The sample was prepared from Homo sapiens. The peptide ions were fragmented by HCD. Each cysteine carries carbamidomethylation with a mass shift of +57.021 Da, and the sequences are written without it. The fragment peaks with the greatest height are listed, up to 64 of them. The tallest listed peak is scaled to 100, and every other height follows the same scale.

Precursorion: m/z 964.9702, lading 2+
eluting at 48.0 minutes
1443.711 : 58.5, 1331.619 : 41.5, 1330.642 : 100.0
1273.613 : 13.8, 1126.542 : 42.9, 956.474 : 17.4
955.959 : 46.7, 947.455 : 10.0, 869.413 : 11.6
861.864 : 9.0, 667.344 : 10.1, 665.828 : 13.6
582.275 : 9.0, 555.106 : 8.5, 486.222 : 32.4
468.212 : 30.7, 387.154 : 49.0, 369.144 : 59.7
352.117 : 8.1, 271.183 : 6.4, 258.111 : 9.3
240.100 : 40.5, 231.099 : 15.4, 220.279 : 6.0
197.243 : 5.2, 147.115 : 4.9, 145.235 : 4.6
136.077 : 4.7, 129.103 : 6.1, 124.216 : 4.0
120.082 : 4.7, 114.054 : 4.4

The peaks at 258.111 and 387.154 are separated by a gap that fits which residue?
Subtraction gives 129.043, which matches the residue mass of glutamine (Q) with deamidation (129.043).

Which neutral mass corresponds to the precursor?
The expression (m/z − 1.00728) × 2 evaluates to 1927.926 Da.

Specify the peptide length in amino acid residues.
17 residues in total.

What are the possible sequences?
EQQ[Deamidated]VIGFSGLSDDKNYK (98%)

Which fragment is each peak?
1330.642 [y12]; 369.144 [b3-H2O]; 1443.711 [y13]; 387.154 [b3]; 955.959 [parent-H2O++]; 1126.542 [y10]; 240.100 [b2-H2O]; 486.222 [b4]; 468.212 [b4-H2O]; 956.474 [parent-NH3++]; 1273.613 [y11]; 665.828 [y12++]; 869.413 [y7]; 667.344 [y5]; 947.455 [b9]; 258.111 [b2]; 582.275 [b5-NH3]; 129.103 [y1-H2O]; 147.115 [y1]; 136.077 [imm Y]; 120.082 [imm F]

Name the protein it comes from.
BAG family molecular chaperone regulator 5 (BAG5, Q9UL15), residues 24 to 40.

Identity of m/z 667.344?
Peak m/z 667.344 -> y5: the last 5 residues (DKNYK), charge 1+.